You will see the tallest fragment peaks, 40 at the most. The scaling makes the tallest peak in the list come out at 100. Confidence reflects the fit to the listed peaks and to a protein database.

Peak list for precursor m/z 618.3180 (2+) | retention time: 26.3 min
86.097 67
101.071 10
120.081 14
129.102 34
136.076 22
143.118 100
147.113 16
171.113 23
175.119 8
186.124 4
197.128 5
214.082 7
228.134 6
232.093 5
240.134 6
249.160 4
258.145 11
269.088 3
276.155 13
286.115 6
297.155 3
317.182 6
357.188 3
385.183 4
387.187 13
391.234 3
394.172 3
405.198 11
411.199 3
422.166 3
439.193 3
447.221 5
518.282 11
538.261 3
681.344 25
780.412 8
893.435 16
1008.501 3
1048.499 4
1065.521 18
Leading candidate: GIGNNVYIEEK
Est. probability: 99%
Next best: none
Modifications: none | Chemical formula: C54H86N14O19 | Calculated mass: 1234.6194 Da | Explained intensity: 78% | Bond coverage: 8 of 10
Labelled peaks: imm. L/I at 86.097 | y1-H2O at 129.102 | imm. Y at 136.076 | a2 at 143.118 | y1 at 147.113 | b2 at 171.113 | b3 at 228.134 | y2-H2O at 258.145 | y2 at 276.155 | internal GNN at 286.115 | internal GNNV at 385.183 | y3-H2O at 387.187 | y3 at 405.198 | b5-NH3 at 439.193 | y4 at 518.282 | b6-NH3 at 538.261 | y5 at 681.344 | y6 at 780.412 | y8 at 1008.501 | y9-NH3 at 1048.499 | y9 at 1065.521

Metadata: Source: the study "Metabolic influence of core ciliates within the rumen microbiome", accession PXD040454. Sample: Capra hircus. Peptides were generated by digestion with trypsin. These spectra were measured on Q Exactive HF.